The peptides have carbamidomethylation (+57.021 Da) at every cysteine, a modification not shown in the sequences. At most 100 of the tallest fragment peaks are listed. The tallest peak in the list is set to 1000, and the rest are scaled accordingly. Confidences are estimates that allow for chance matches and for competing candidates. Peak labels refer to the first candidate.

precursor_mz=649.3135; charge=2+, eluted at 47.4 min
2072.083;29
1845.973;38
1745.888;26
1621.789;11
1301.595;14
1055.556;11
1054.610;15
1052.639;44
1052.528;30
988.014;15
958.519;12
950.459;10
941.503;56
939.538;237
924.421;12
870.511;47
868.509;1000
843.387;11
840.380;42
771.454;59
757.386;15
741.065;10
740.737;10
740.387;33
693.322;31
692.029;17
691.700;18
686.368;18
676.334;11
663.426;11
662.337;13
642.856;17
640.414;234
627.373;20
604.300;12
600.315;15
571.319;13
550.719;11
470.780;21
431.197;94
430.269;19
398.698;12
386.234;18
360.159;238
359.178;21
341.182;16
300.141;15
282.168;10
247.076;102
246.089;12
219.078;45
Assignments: [(693.322, "y6"), (840.380, "y7 +F"), (1052.528, "y9 +IV"), (246.089, "b2 +NM"), (359.178, "b3 +I"), (662.337, "b6 +VFG")]
Proposed peptide: NMIVFGWSGMR
Probability correct: 90%
Chemical formula: C58H88N16O14S2
Calculated mass: 1296.6107 Da
Error: +1.3 ppm
Bonds covered: 5 of 10
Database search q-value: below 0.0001
Protein: Na+/H+ antiporter (Fjoh_4062, A5FCK8)
Position in protein: 344-354
Species: Flavobacterium johnsoniae
Measured neutral mass: 1296.612 Da
Order taken from the database: N1-M2, W7-R11
Likely interfering peptide: DMLAPMPIVGVR [z=2] - b2 247.076, b3 360.159, b4 431.197, y6 640.414, y7 771.454, y8 868.509

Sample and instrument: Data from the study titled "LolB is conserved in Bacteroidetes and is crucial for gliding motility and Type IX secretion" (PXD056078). Sample origin: Flavobacterium johnsoniae. The digesting enzyme was trypsin. The mass spectrometer was timsTOF Pro.